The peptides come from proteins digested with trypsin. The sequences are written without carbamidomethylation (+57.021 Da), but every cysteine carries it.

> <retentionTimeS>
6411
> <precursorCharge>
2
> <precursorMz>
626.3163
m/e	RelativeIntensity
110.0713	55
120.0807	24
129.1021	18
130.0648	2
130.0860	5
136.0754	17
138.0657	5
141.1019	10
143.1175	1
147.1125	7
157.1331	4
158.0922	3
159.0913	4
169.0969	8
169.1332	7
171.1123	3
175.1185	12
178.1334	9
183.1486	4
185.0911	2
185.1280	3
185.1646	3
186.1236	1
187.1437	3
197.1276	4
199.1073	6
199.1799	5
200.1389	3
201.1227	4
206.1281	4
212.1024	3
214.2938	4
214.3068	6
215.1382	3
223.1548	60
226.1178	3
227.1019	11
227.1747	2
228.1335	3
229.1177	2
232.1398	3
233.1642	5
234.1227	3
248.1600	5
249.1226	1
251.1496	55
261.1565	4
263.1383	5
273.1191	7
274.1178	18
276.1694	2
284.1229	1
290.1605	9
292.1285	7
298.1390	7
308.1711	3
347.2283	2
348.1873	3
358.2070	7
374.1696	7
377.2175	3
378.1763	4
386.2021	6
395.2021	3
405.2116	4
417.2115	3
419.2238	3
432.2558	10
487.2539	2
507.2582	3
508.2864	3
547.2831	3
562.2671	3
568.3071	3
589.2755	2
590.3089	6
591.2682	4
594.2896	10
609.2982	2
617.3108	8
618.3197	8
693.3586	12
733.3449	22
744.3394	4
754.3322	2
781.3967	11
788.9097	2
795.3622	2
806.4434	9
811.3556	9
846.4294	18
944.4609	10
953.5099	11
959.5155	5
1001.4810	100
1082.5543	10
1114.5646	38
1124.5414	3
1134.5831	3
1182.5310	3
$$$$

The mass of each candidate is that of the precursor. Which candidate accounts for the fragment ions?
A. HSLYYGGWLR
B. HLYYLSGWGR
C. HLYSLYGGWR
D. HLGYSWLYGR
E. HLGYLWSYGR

It's D: HLGYSWLYGR.

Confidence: secure
Ions assigned: y1 (175.1185) | y2 (232.1398) | y3 (395.2021) | y4 (508.2864) | y6 (781.3967) | y7 (944.4609) | y8 (1001.4810) | y9 (1114.5646) | b2 (251.1496) | b3 (308.1711) | b6 (744.3394) | y1-NH3 (158.0922) | y3-NH3 (378.1763) | b3-H2O (290.1605) | a2 (223.1548) | precursor-H2O^2 (617.3108) | int(LG-CO) (143.1175) | int(LG) (171.1123) | int(SW) (274.1178) | imm. H (110.0713) | imm. Y (136.0754) | imm. W (159.0913)